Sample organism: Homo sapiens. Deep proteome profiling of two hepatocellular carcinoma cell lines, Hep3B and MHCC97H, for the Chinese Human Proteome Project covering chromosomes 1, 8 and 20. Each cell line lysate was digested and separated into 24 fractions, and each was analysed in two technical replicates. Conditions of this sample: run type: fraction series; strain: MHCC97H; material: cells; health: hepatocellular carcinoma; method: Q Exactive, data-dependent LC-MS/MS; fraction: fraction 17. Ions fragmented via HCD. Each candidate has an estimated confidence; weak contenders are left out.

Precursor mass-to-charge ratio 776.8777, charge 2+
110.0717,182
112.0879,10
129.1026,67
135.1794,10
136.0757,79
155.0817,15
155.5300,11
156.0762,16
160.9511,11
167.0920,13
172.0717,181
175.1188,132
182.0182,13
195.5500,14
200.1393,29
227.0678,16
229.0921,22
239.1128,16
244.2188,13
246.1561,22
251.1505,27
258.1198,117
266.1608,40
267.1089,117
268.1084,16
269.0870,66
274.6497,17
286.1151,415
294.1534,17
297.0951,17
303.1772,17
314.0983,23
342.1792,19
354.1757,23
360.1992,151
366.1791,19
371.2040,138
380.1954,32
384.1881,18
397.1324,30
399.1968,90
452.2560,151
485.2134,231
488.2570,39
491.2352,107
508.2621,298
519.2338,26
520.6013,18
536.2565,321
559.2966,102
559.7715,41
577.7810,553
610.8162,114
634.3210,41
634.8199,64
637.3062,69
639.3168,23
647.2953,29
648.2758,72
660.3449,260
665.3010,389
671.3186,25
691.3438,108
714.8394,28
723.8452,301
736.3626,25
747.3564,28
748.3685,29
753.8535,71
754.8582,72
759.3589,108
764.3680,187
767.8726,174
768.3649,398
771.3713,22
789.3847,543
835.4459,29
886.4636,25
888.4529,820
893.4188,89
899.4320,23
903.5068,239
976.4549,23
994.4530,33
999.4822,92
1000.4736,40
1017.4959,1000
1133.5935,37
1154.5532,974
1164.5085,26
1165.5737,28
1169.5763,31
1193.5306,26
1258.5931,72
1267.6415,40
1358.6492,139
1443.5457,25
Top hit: GNNLHEVETAQGQR (high)
PTMs: none | Elemental formula: C62H101N23O24 | Calculated monoisotopic mass: 1551.7390 Da | Backbone bonds with an ion: 13 of 13 | Neutral mass: 1551.741 Da
Fragment matches: imm(H) 110.0717, imm(R-NH3) 112.0879, b2 172.0717, y1 175.1188, internal NN 229.0921, internal HE-CO 239.1128, internal LH 251.1505, a3 258.1198, internal HE 267.1089, b3-NH3 269.0870, b3 286.1151, y2 303.1772, internal NNL 342.1792, y3 360.1992, internal HEV 366.1791, a4 371.2040, internal LHE 380.1954, b4 399.1968, y4 488.2570, a5 508.2621, b5-NH3 519.2338, b5 536.2565, y5 559.2966, y10++ 577.7810, y11++ 634.3210, a6 637.3062, b6-H2O 647.2953, b6-NH3 648.2758, y6 660.3449, b6 665.3010, y12++ 691.3438, y13++ 748.3685, b7 764.3680, precursor-H2O++ 767.8726, precursor-NH3++ 768.3649, y7-H2O 771.3713, y7 789.3847, y8 888.4529, b8 893.4188, b9-H2O 976.4549, b9 994.4530, y9-H2O 999.4822, y9-NH3 1000.4736, y9 1017.4959, y10 1154.5532, y11 1267.6415